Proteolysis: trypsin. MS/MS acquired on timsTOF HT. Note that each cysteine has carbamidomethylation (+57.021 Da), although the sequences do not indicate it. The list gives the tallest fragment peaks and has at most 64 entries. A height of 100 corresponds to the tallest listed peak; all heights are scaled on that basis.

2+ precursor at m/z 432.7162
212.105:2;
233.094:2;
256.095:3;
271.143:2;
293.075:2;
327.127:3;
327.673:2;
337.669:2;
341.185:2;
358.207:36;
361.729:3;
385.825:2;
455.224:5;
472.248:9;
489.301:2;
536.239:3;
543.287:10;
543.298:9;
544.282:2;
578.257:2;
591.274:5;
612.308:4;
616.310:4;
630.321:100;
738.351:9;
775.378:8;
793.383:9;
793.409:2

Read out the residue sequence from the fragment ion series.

The precursor at m/z 432.7162 with charge 2+ has a neutral mass of 863.418 Da.

The y series is read from the C-terminus and starts from water plus a proton (19.018):
y? 358.207: +339.189 = unidentified residues
y? 472.248: +114.041 = N
y? 543.287: +71.039 = A
y? 630.321: +87.034 = S
y? 793.383: +163.062 = Y
Mass difference, last y ion to MH+: 71.04 = A

What the steps support is AYSAN{339.189}; they leave the rest open.

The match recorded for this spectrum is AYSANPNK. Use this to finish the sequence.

PNK weighs 339.191, for the gap of 339.189.
Whole peptide: calculated 863.414 Da, measured 863.418.

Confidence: 0.99
Explained peaks:
y3	358.207
y4	472.248
y5	543.287
y6	630.321
y7	793.383
y3-NH3	341.185
y4-NH3	455.224
y6-H2O	612.308
y7-H2O	775.378